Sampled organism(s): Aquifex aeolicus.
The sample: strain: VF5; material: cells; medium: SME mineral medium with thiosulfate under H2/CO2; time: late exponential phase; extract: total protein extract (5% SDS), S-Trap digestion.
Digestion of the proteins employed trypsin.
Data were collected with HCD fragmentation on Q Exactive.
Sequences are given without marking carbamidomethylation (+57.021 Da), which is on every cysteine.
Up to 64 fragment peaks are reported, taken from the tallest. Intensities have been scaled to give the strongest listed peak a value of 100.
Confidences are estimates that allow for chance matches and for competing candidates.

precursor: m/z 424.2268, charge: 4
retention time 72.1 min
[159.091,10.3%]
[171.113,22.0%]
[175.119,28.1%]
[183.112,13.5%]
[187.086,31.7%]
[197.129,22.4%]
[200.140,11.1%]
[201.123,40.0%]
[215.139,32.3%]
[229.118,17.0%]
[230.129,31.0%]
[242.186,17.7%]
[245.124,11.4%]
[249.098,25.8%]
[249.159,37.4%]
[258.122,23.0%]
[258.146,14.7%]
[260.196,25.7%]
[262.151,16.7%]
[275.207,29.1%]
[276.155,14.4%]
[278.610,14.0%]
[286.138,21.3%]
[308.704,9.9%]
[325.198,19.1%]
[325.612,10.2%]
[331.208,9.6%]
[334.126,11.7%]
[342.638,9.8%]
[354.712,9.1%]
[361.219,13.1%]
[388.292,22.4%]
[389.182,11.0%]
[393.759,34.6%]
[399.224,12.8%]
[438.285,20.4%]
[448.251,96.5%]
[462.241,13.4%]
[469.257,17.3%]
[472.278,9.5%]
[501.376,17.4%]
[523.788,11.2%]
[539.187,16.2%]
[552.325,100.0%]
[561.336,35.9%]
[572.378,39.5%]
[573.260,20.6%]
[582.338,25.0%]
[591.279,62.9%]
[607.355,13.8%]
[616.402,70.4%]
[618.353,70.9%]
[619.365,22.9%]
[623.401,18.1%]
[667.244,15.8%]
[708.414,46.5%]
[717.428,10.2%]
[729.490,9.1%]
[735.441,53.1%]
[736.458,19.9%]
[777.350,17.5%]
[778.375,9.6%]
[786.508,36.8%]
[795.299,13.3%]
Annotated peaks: 275.207 -> y2, 388.292 -> y3, 501.376 -> y4, 616.402 -> y5, 308.704 -> y5²⁺, 729.490 -> y6, 786.508 -> y7, 393.759 -> y7²⁺, 539.187 -> b5, 667.244 -> b6, 334.126 -> b6²⁺, 795.299 -> b7, 325.612 -> b6-NH3²⁺
Best candidate: GDNHDQQLGIDIIKK
Confidence in the match: 99%
PTMs: none
Matched intensity: 19%
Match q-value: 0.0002
From protein: Chaperonin GroEL (groEL, O67943)
Position in protein: 431-445
Species: Aquifex aeolicus
Neutral mass: 1692.878 Da
Order not fixed by the main ion series: G1-D5